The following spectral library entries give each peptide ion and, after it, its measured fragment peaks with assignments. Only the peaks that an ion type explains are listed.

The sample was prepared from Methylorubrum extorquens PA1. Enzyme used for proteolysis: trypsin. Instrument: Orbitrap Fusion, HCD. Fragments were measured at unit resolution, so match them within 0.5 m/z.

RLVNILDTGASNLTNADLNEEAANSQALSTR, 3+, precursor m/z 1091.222
    (299.10; 24) b5++
    (363.12; 75) y3+
    (364.21; 25) y3+ isotope
    (369.14; 28) b3+
    (476.32; 79) y4+
    (483.30; 38) b4+
    (675.63; 87) y6+
    (709.62; 77) b6+
    (735.24; 44) b14++
    (762.71; 25) y7+
    (827.60; 29) b16++
    (876.31; 100) y8+ or b17-H2O++
    (925.52; 26) b8+
    (947.58; 41) y9+
    (952.93; 40) y18++
    (1018.67; 82) y10+
    (1254.59; 23) b12+
Confidence in the match: 99%

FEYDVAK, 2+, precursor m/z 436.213
    (129.18; 53) y1-H2O+
    (136.09; 22) Y immonium
    (147.20; 20) y1+
    (200.18; 6) y2-H2O+
    (218.15; 44) y2+
    (249.06; 100) a2+
    (277.11; 31) b2+
    (317.26; 41) y3+
    (432.19; 11) y4+
    (555.27; 3) b4+
    (595.37; 72) y5+
    (596.43; 25) y5+ isotope
    (724.54; 27) y6+
    (725.50; 6) y6+ isotope
Confidence in the match: 99%

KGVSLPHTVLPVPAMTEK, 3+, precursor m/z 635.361
    (129.20; 27) y1-H2O+
    (169.17; 11) b2-NH3+
    (187.00; 8) b4++
    (338.84; 12) y6++
    (360.17; 35) b7++ or y3-NH3+
    (377.12; 8) y3+
    (410.73; 64) b8++ or b12+++
    (442.98; 7) b13+++
    (460.33; 24) b9++
    (485.32; 12) b5+
    (508.04; 39) y4+ or b10-H2O++
    (516.83; 33) b10++
    (564.39; 8) b6-H2O+
    (565.61; 9) b11++
    (582.35; 12) b6+
    (606.14; 10) b12-H2O++
    (629.58; 34) prec-H2O+++
    (658.36; 7) y6-H2O+
    (676.42; 80) y6+
    (677.45; 18) y6+ isotope
    (699.01; 7) b14++
    (719.52; 10) b7+
    (872.52; 100) y8+
    (873.56; 28) y8+ isotope
    (879.60; 9) b17++ or y17-H2O++
    (888.60; 14) y17++
    (985.55; 27) y9+
    (1084.80; 9) y10+
Confidence in the match: 99%

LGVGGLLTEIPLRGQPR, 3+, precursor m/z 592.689
    (143.10; 7) a2+
    (171.16; 11) b2+
    (270.35; 4) b3+
    (469.01; 20) y8++
    (584.00; 12) y10++
    (640.74; 37) y11++
    (697.21; 9) y12++
    (725.78; 45) y13++
    (754.36; 100) y14++
    (803.96; 16) y15++
    (832.46; 40) y16++
Confidence in the match: 99%